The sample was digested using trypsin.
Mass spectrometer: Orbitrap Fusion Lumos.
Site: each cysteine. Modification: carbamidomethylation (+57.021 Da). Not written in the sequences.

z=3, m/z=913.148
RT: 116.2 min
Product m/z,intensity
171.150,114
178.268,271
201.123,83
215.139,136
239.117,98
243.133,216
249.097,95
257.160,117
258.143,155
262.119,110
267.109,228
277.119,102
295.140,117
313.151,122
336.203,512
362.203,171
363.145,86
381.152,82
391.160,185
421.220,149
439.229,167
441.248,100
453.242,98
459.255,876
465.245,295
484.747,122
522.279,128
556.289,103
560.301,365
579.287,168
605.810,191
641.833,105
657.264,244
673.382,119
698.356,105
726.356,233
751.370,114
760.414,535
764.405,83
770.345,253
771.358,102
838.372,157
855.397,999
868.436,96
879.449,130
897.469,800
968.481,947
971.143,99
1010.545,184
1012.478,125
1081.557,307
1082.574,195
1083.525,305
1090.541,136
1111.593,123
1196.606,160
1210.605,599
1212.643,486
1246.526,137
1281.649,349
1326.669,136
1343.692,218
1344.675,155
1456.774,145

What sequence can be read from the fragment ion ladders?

The 3+ precursor at m/z 913.148 corresponds to a neutral mass of 2736.422 Da.

The y-ion series, read from the C-terminus, with a start of 19.018 (water plus a proton):
y ion 362.203: +343.185 = an unassigned stretch
y ion 459.255: +97.052 = P
y ion 560.301: +101.046 = T
y ion 673.382: +113.081 = L/I
y ion 760.414: +87.032 = S
y ion 897.469: +137.055 = H
y ion 1010.545: +113.076 = L/I
y ion 1111.593: +101.048 = T
y ion 1212.643: +101.050 = T
y ion 1343.692: +131.049 = M
y ion 1456.774: +113.082 = L/I
From the end of the y ladder to the whole peptide (MH+): 1280.66 = an unassigned stretch

In the b series, reading runs from the N-terminus and begins at a proton (1.007):
b ion 336.203: +335.196 = an unassigned stretch
b ion 465.245: +129.042 = E
b ion 579.287: +114.042 = N
b ion 726.356: +147.069 = F
b ion 855.397: +129.041 = E
b ion 968.481: +113.084 = L/I
b ion 1081.557: +113.076 = L/I
b ion 1210.605: +129.048 = E
b ion 1281.649: +71.044 = A

Reading, N- to C-terminus: [335.196 Da]ENFELLEALMTTLHSLTP[343.185 Da] (unresolved stretches are given as masses). Mass does not tell L from I, so L stands for either.

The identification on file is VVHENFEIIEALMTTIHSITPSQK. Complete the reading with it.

335.196 = VVH (calculated 335.196)
343.185 = SQK (calculated 343.186)
Total: 2736.416 Da calculated, 2736.422 Da from the precursor.

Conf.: firm, 99%
Assignments: 855.397 b7, 968.481 b8, 459.255 y4, 897.469 y8, 1210.605 b10, 760.414 y7, 336.203 b3, 1212.643 y11, 560.301 y5, 1281.649 b11, 1081.557 b9, 465.245 b4, 726.356 b6, 267.109 int. HE, 1343.692 y12, 243.133 int. EI, 605.810 b10++, 391.160 int. ENF, 1010.545 y9, 362.203 y3, 579.287 b5, 439.229 int. TIHS, 838.372 b7-NH3, 258.143 y2-NH3, 1456.774 y13, 1326.669 y12-NH3, 215.139 int. TI, 1111.593 y10, 313.151 int. PSQ, 484.747 b8++, 673.382 y6, 295.140 int. PSQ-H2O, 257.160 y2-H2O, 171.150 a2, 262.119 int. NF, 698.356 a6, 277.119 int. FE, 441.248 y4-H2O, 453.242 int. TTIH, 249.097 int. HE-H2O, 764.405 y14++, 201.123 int. SI, 381.152 int. HEN